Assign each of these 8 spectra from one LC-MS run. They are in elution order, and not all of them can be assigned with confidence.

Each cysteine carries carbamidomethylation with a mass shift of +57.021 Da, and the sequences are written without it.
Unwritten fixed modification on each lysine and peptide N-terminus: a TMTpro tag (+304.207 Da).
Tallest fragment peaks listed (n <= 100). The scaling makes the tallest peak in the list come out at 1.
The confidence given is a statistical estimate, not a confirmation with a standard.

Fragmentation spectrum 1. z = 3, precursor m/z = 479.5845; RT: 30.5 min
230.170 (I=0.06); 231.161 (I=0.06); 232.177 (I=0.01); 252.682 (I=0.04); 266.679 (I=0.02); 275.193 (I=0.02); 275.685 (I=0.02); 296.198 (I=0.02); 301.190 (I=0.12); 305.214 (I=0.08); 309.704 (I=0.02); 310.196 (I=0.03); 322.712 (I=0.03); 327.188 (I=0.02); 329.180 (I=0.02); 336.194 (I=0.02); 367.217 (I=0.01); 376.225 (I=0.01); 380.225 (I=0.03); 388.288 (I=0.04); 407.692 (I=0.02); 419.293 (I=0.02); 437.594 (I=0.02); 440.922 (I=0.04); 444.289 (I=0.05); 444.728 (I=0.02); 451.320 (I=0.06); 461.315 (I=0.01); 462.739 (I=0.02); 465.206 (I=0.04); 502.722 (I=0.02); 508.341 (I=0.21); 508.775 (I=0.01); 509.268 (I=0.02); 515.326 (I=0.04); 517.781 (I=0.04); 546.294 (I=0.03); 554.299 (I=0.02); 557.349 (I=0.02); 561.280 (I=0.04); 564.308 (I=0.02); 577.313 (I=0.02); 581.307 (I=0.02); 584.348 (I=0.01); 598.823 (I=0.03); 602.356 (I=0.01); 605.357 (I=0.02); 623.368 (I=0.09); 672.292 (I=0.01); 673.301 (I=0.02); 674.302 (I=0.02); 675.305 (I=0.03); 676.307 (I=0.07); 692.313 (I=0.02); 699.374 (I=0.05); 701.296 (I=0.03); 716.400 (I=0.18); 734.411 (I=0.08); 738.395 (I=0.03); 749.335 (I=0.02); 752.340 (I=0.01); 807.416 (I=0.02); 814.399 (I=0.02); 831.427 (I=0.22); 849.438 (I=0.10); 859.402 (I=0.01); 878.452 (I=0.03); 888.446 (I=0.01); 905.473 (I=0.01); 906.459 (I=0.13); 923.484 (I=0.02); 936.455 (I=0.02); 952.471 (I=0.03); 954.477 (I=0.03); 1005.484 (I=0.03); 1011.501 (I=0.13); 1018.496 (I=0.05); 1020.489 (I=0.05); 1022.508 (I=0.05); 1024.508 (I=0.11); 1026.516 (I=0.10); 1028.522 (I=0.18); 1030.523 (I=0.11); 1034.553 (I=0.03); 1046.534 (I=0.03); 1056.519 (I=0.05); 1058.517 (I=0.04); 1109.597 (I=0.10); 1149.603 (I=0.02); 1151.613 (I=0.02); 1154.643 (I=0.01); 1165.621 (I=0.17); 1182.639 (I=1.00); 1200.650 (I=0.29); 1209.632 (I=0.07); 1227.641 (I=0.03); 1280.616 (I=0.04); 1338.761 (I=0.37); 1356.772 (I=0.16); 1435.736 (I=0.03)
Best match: RAS[+79.9663]DDGK
Certainty: near certain
Bonds covered: 6 of 6
Interpreted peaks: 231.16: b1 2+; 266.68: b2 2+; 301.19: b3-H3PO4 2+; 305.21: cleaved tag; 407.69: b4 2+; 444.73: b6-H3PO4 2+; 451.32: y1; 461.32: b1; 465.21: b5 2+; 508.34: y2; 515.33: b2-NH3; 605.36: y3-H2O; 623.37: y3; 716.40: b4-H3PO4; 738.40: y4; 807.42: y5-H3PO4; 831.43: b5-H3PO4; 878.45: y6-H3PO4; 888.45: b6-H3PO4

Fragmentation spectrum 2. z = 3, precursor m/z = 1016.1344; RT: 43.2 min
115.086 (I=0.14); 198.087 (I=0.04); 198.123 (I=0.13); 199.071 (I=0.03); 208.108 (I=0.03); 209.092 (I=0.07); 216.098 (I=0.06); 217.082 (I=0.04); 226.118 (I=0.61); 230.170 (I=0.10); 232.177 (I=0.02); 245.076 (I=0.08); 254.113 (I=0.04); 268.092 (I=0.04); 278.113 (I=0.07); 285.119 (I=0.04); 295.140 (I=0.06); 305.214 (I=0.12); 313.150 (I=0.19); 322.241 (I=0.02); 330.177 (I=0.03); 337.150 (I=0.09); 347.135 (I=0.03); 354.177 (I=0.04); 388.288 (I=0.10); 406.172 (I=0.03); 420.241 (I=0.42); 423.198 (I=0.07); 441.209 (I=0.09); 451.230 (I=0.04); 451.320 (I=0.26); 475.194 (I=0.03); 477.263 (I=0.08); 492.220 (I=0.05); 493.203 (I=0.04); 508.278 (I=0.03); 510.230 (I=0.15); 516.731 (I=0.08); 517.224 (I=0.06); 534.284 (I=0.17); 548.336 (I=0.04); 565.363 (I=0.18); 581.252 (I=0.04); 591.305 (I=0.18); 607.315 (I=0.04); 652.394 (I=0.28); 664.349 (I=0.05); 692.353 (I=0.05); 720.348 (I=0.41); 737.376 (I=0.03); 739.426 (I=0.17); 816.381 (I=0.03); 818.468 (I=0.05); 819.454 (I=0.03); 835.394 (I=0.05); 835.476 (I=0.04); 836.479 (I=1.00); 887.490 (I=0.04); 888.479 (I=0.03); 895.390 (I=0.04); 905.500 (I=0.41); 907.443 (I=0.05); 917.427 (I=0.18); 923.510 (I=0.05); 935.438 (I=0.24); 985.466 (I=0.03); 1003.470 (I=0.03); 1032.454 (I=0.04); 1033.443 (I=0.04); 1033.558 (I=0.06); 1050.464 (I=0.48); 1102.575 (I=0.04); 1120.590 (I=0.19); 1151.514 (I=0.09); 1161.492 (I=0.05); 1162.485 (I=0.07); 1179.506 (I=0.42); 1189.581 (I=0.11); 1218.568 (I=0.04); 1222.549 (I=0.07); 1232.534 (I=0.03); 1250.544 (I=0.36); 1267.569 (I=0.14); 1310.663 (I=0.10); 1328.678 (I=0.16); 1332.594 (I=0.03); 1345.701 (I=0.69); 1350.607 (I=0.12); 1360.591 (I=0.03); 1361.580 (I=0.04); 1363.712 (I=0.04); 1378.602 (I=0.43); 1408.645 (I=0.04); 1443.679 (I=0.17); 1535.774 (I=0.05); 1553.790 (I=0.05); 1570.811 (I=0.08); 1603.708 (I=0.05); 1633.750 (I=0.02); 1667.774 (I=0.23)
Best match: DGGGENTDEAQPQPQSQS[+79.9663]PSSNK
Certainty: near certain
Bonds covered: 18 of 22
Interpreted peaks: 198.09: internal NT-H2O; 198.12: internal QP-CO; 199.07: internal TD-H2O; 216.10: internal NT; 217.08: internal TD; 226.12: internal QP; 245.08: internal DE; 295.14: internal PQS-H2O; 305.21: cleaved tag; 313.15: internal PQS; 354.18: internal QPQ; 420.24: b1; 441.21: internal QPQS; 451.23: internal QPQP; 451.32: y1; 477.26: b2; 534.28: b3; 548.34: y2-NH3; 565.36: y2; 591.31: b4; 652.39: y3; 692.35: a5; 720.35: b5; 739.43: y4; 816.38: b6-H2O; 818.47: y5-H2O; 819.45: y5-NH3; 836.48: y5; 905.50: y6-H3PO4; 907.44: a7; 917.43: b7-H2O; 935.44: b7; 985.47: y6-H2O; 1003.47: y6; 1032.45: b8-H2O; 1033.44: b8-NH3; 1033.56: y7-H3PO4; 1050.46: b8; 1120.59: y8-H3PO4; 1151.51: a9; 1161.49: b9-H2O; 1162.49: b9-NH3; 1179.51: b9; 1218.57: y8; 1222.55: a10; 1232.53: b10-H2O; 1250.54: b10; 1345.70: y10-H3PO4; 1350.61: a11; 1360.59: b11-H2O; 1361.58: b11-NH3; 1378.60: b11; 1443.68: y10; 1570.81: y12-H3PO4; 1603.71: b13

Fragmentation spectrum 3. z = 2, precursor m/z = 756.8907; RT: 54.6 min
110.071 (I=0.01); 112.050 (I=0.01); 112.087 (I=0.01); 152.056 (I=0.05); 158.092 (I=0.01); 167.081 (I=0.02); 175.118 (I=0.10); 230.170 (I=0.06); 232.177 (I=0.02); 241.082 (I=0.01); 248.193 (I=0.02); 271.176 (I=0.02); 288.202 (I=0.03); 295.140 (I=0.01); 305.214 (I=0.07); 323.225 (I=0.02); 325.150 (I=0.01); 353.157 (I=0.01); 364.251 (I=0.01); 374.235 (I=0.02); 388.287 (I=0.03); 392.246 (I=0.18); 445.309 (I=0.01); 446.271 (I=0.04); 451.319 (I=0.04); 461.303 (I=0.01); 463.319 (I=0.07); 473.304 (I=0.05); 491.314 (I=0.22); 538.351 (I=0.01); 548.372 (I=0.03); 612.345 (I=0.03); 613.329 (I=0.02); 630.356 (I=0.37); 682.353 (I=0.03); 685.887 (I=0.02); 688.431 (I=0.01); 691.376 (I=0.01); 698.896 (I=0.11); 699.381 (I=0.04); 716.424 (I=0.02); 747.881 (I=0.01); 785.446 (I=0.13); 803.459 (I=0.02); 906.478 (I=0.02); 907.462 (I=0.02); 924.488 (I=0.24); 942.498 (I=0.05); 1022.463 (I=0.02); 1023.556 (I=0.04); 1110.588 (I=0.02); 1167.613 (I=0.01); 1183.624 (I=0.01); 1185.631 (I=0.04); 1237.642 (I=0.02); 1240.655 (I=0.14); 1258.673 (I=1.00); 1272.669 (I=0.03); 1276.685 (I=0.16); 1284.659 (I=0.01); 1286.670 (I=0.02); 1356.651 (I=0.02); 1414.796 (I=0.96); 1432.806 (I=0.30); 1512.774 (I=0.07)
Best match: SVPQS[+79.9663]PSGTLR
Certainty: near certain
Bonds covered: 7 of 10
Interpreted peaks: 112.09: immonium R-NH3; 158.09: y1-NH3; 175.12: y1; 271.18: y2-NH3; 288.20: y2; 305.21: cleaved tag; 364.25: a1; 392.25: b1; 446.27: y4; 463.32: a2; 473.30: b2-H2O; 491.31: b2; 612.35: y6-H2O; 613.33: y6-NH3; 630.36: y6; 688.43: a4; 699.38: y7-H3PO4; 716.42: b4; 747.88: precursor-H2O 2+; 785.45: b5-H3PO4; 924.49: y9-H3PO4; 1022.46: y9; 1023.56: y10-H3PO4; 1512.77: precursor

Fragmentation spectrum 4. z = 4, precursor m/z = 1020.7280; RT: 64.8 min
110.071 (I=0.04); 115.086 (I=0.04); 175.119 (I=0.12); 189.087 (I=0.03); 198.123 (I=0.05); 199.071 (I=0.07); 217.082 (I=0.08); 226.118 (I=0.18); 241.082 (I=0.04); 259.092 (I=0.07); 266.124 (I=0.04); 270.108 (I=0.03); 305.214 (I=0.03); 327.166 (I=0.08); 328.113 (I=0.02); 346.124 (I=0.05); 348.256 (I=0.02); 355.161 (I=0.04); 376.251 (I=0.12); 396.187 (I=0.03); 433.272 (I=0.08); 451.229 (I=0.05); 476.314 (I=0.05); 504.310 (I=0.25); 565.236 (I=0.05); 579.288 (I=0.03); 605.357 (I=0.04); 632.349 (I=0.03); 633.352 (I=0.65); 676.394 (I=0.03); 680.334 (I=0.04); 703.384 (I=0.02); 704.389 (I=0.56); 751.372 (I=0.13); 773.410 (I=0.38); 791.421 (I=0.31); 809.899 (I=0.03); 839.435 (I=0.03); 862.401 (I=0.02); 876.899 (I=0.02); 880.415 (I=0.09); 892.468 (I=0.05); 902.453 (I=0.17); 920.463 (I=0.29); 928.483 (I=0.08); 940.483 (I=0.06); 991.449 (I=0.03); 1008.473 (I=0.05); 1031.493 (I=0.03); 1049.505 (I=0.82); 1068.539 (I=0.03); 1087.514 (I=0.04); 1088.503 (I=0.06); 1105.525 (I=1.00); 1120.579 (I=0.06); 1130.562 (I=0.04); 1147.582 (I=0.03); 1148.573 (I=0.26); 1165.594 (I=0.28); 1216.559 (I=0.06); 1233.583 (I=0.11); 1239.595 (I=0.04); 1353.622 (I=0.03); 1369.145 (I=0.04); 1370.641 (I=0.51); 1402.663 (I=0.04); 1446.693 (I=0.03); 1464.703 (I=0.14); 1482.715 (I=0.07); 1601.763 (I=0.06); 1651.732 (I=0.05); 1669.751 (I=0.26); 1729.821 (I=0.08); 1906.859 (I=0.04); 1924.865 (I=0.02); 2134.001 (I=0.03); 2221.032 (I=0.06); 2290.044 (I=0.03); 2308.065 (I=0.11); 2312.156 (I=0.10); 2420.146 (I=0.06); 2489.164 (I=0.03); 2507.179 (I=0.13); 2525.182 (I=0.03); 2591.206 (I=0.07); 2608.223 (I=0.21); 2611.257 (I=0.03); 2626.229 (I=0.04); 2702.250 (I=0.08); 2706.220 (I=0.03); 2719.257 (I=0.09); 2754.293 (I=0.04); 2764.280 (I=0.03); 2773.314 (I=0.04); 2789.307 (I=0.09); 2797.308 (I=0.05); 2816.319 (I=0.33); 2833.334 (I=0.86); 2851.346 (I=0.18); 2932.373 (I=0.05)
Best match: AGAEASEEVPQTSLSSARPGT[+79.9663]PSDHQPQEATQFER
Certainty: likely
Alternative assignments: AGAEASEEVPQTSLSS[+79.9663]ARPGTPSDHQPQEATQFER (long shot)
The doubt is over which residue is modified.
Interpreted peaks under the best match: 110.07: immonium H; 175.12: y1; 189.09: internal TS; 199.07: internal SE-H2O; 217.08: internal SE; 226.12: y3 2+; 241.08: internal EE-H2O; 259.09: internal EE; 266.12: internal HQ; 305.21: cleaved tag; 327.17: internal PQT; 328.11: internal SEE-H2O; 346.12: internal SEE; 348.26: a1; 355.16: internal PQE; 376.25: b1; 433.27: b2; 451.23: y3; 476.31: a3; 504.31: b3; 565.24: internal PSDHQ; 579.29: y4; 605.36: a4; 633.35: b4; 676.39: a5; 680.33: y5; 704.39: b5; 751.37: y6; 773.41: b6-H2O; 791.42: b6; 862.40: y7-H2O; 876.90: y15-H3PO4 2+; 880.42: y7; 892.47: a7; 902.45: b7-H2O; 920.46: b7; 991.45: y8-NH3; 1008.47: y8; 1031.49: b8-H2O; 1049.51: b8; 1087.51: y9-H2O; 1088.50: y9-NH3; 1105.53: y9; 1120.58: a9; 1130.56: b9-H2O; 1148.57: b9; 1233.58: y10; 1353.62: y11-NH3; 1369.15: y25-H3PO4 2+; 1370.64: y11; 1651.73: y14-H2O; 1669.75: y14; 1906.86: y17-H3PO4; 2134.00: y19-H3PO4; 2221.03: y20-H3PO4; 2308.07: y21-H3PO4

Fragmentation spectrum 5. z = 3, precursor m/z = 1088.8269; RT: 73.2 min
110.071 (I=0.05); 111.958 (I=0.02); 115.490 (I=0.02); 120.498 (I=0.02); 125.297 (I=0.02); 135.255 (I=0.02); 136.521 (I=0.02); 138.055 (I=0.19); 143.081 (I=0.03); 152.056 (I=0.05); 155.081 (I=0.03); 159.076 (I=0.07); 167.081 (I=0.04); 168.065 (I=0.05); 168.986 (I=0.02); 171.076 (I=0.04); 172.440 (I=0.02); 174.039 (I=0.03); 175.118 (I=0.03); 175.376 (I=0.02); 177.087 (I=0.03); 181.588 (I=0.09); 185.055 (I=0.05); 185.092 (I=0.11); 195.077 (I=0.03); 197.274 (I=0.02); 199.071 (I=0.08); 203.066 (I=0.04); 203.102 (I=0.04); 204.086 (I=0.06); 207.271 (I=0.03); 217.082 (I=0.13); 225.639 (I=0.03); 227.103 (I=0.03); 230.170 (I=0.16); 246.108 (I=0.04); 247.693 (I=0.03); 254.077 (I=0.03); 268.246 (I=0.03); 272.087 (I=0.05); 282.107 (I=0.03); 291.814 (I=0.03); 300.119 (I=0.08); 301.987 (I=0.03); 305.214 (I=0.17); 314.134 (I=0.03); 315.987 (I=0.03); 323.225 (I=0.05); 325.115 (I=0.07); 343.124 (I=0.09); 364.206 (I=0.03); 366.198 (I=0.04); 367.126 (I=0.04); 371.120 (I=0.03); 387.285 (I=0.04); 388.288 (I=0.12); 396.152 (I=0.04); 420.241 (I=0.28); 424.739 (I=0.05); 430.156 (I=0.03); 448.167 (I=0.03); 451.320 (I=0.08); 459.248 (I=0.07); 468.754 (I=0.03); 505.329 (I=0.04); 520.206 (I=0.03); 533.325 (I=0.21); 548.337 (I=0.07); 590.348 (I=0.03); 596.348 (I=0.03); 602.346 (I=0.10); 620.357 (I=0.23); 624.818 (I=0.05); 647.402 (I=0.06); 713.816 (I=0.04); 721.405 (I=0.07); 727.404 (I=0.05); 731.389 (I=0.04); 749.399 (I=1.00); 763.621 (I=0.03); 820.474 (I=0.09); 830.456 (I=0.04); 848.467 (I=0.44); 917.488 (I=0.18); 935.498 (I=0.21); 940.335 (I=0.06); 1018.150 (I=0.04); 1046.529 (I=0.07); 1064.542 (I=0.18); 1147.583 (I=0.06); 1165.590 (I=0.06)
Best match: DLSEVSETTESTDVKDSSEASDSAS[+79.9663]
Certainty: long shot
Alternative assignments: DLSEVSETT[+79.9663]ESTDVKDSSEASDSAS (long shot); DLSEVSETTESTDVKDSS[+79.9663]EASDSAS (long shot); DLSEVSETTESTDVKDS[+79.9663]SEASDSAS (long shot)
The doubt is over which residue is modified.
Interpreted peaks under the best match: 159.08: y2-H3PO4; 185.06: internal DS-H2O; 185.09: internal TT-H2O; 199.07: internal SE-H2O; 203.07: internal DS; 203.10: internal TT; 217.08: internal SE; 246.11: y3-H3PO4; 305.21: cleaved tag; 420.24: b1; 448.17: y5-H3PO4; 505.33: a2; 533.33: b2; 548.34: internal KD; 602.35: b3-H2O; 620.36: b3; 647.40: internal DVK; 721.41: a4; 731.39: b4-H2O; 749.40: b4; 820.47: a5; 830.46: b5-H2O; 848.47: b5; 917.49: b6-H2O; 935.50: b6; 1046.53: b7-H2O; 1064.54: b7; 1147.58: b8-H2O; 1165.59: b8

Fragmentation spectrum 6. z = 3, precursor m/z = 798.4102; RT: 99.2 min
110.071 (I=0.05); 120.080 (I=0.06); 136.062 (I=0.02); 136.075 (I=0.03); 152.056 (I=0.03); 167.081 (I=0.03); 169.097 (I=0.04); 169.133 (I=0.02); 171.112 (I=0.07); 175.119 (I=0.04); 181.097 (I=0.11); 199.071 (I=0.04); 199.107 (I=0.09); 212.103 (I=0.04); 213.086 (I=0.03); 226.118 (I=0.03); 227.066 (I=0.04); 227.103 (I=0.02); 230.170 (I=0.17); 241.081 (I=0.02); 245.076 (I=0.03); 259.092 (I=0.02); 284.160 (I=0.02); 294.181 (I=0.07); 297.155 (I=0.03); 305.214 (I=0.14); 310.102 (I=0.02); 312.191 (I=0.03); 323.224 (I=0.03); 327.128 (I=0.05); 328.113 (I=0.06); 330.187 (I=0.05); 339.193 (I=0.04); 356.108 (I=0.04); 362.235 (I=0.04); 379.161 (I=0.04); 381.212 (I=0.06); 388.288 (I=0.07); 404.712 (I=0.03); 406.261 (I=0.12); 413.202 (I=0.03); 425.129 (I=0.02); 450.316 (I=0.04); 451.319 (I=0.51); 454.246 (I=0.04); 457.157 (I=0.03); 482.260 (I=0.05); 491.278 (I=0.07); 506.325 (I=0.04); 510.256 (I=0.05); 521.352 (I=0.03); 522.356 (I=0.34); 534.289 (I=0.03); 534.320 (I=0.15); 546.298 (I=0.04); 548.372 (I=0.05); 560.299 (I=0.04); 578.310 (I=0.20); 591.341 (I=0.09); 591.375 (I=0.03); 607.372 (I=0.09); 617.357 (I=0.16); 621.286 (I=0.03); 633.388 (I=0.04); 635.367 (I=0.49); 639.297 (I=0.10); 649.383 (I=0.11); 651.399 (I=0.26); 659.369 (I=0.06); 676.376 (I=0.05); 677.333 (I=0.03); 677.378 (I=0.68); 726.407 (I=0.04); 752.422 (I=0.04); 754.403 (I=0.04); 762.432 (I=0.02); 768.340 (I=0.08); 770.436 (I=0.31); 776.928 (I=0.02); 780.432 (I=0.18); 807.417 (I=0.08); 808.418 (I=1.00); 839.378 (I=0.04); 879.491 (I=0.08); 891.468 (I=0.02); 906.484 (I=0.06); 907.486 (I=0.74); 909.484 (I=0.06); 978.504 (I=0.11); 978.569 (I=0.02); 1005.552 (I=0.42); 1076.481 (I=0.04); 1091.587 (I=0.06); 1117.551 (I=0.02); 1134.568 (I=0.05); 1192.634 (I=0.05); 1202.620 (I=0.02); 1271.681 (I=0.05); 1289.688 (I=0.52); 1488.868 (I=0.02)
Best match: GESVMVVPTLS[+79.9663]EEEAK
Certainty: near certain
Bonds covered: 11 of 15
Interpreted peaks: 171.11: internal PT-CO; 181.10: internal PT-H2O; 199.11: internal PT; 241.08: internal EE-H2O; 259.09: internal EE; 294.18: internal PTL-H2O; 305.21: cleaved tag; 312.19: internal PTL; 330.19: internal VMV; 362.24: b1; 451.32: y1; 491.28: b2; 522.36: y2; 546.30: y7-H3PO4 2+; 560.30: b3-H2O; 578.31: b3; 633.39: y3-H2O; 649.38: a4; 651.40: y3; 659.37: b4-H2O; 677.38: b4; 762.43: y4-H2O; 808.42: b5; 879.49: a6; 891.47: y5-H2O; 907.49: b6; 909.48: y5; 978.50: y6-H3PO4; 1076.48: y6; 1091.59: y7-H3PO4; 1192.63: y8-H3PO4; 1289.69: y9-H3PO4

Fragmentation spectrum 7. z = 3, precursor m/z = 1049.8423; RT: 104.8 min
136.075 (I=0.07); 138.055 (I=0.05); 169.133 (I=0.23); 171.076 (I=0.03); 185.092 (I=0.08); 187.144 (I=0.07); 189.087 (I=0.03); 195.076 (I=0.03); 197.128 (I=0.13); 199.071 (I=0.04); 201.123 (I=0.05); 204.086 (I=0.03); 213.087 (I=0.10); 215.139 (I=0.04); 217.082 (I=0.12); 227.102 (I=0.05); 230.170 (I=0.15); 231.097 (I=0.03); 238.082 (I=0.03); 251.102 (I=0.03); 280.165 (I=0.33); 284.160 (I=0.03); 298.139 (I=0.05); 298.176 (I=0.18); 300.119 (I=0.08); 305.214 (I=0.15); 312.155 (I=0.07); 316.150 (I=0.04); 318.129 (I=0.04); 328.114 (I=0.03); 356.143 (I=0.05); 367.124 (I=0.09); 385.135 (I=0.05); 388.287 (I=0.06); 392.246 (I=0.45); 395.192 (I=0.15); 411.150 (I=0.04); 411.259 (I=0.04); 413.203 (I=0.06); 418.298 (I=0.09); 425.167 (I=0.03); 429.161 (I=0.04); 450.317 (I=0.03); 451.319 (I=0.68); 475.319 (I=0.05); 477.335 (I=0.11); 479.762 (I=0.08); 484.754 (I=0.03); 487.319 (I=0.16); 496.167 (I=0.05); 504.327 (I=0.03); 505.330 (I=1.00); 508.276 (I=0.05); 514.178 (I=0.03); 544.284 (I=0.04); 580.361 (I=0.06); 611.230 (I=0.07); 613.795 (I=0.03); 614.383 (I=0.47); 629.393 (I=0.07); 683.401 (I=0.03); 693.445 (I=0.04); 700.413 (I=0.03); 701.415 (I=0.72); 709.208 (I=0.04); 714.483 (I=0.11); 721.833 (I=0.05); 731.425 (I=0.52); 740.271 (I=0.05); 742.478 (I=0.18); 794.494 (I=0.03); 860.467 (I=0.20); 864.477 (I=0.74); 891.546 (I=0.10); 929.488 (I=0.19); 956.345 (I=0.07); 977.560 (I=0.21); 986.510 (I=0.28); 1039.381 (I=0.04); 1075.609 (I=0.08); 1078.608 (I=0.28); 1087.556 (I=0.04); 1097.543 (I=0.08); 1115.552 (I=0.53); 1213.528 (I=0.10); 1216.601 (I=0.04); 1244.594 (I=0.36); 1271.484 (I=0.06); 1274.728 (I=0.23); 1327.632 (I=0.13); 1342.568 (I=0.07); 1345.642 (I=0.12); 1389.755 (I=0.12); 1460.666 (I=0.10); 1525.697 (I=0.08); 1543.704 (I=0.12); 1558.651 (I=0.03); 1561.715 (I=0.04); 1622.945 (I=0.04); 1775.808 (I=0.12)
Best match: SLPEES[+79.9663]GEETDTVDPVTLYSYK
Certainty: near certain
Bonds covered: 15 of 21
Interpreted peaks: 136.08: immonium Y; 169.13: internal PV-CO; 185.09: internal DP-CO; 187.14: internal TL-CO; 189.09: internal TD-CO; 197.13: internal PV; 199.07: internal TD-H2O; 201.12: internal TV; 213.09: internal DP; 215.14: internal TL; 217.08: internal TD; 227.10: internal PE; 231.10: internal ET; 251.10: internal YS; 280.17: internal PVT-H2O; 298.14: internal DTV-H2O; 298.18: internal PVT; 300.12: internal TDT-H2O; 305.21: cleaved tag; 312.16: internal VDP; 316.15: internal DTV; 318.13: internal TDT; 356.14: internal PEE; 392.25: b1; 411.26: internal PVTL; 413.20: internal TVDP; 451.32: y1; 477.34: a2; 487.32: b2-H2O; 505.33: b2; 614.38: y2; 683.40: y3-H2O; 701.42: y3; 709.21: internal PEES[+79.9663]GE; 731.43: b4; 860.47: b5; 864.48: y4; 929.49: b6-H3PO4; 977.56: y5; 986.51: b7-H3PO4; 1078.61: y6; 1115.55: b8-H3PO4; 1213.53: b8; 1244.59: b9-H3PO4; 1274.73: y8; 1342.57: b9; 1345.64: b10-H3PO4; 1389.76: y9; 1460.67: b11-H3PO4; 1558.65: b11; 1561.72: b12-H3PO4; 1775.81: b14-H3PO4

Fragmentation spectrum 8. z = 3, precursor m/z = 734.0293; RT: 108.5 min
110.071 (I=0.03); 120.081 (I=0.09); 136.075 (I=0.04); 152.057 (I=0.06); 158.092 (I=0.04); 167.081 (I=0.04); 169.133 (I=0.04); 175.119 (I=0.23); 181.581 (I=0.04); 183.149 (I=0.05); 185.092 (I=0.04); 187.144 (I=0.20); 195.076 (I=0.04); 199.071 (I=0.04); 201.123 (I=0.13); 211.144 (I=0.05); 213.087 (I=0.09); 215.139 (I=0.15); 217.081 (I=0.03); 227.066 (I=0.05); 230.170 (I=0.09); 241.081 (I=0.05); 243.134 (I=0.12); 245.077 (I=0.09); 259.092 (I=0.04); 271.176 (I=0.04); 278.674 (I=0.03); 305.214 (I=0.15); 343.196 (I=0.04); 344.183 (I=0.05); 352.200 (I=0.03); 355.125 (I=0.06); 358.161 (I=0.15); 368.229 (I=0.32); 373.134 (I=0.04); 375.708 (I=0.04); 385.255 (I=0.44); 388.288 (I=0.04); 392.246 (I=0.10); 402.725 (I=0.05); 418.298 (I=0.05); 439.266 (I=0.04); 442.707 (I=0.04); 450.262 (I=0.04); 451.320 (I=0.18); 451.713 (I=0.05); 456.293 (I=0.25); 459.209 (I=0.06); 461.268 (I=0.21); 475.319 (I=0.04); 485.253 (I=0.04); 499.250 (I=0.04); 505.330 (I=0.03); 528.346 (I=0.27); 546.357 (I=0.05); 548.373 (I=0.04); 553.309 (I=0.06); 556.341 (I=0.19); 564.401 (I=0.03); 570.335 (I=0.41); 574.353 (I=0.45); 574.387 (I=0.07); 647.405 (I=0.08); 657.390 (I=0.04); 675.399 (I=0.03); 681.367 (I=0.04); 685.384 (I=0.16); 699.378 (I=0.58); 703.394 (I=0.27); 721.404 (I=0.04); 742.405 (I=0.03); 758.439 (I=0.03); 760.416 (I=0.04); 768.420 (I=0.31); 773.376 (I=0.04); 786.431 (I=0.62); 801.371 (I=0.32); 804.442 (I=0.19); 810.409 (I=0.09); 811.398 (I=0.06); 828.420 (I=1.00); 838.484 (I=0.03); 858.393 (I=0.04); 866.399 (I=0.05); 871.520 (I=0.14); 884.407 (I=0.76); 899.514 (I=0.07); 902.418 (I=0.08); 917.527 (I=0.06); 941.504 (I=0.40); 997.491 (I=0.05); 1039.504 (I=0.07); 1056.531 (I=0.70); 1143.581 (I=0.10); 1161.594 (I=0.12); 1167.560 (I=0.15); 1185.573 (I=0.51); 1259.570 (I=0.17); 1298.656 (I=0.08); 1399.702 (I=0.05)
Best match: SS[+79.9663]LETLEDIEENAPLR
Certainty: near certain
Bonds covered: 12 of 15
Interpreted peaks: 158.09: y1-NH3; 175.12: y1; 183.15: internal PL-CO; 187.14: internal TL-CO; 211.14: internal PL; 215.14: internal TL; 217.08: internal ED-CO; 227.07: internal ED-H2O; 241.08: internal EE-H2O; 243.13: internal LE; 245.08: internal ED; 259.09: internal EE; 271.18: y2-NH3; 305.21: cleaved tag; 344.18: internal LET; 355.13: internal EEN-H2O; 358.16: internal LED; 368.23: y3-NH3; 373.13: internal EEN; 385.26: y3; 392.25: b1; 439.27: y4-NH3; 456.29: y4; 459.21: internal TLED; 461.27: b2-H3PO4; 553.31: y5-NH3; 570.34: y5; 574.35: b3-H3PO4; 681.37: y6-H2O; 699.38: y6; 703.39: b4-H3PO4; 773.38: a4; 801.37: b4; 804.44: b5-H3PO4; 810.41: y7-H2O; 811.40: y7-NH3; 828.42: y7; 884.41: b5-H2O; 902.42: b5; 917.53: b6-H3PO4; 941.50: y8; 997.49: b6-H2O; 1039.50: y9-NH3; 1056.53: y9; 1161.59: b8-H3PO4; 1167.56: y10-H2O; 1185.57: y10; 1259.57: b8; 1298.66: y11; 1399.70: y12

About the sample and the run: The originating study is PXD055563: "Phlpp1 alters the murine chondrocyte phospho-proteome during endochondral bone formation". Taxonomy: Mus musculus. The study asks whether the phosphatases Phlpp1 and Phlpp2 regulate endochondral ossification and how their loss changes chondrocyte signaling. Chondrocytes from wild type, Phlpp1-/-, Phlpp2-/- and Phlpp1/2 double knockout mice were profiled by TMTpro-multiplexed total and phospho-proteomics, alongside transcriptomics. Conditions of this sample: material: chondrocytes; extract: phosphopeptide enriched (Fe-NTA); fraction: 04. The protein sample was treated with trypsin for digestion. The measurements were made on Orbitrap Fusion Lumos.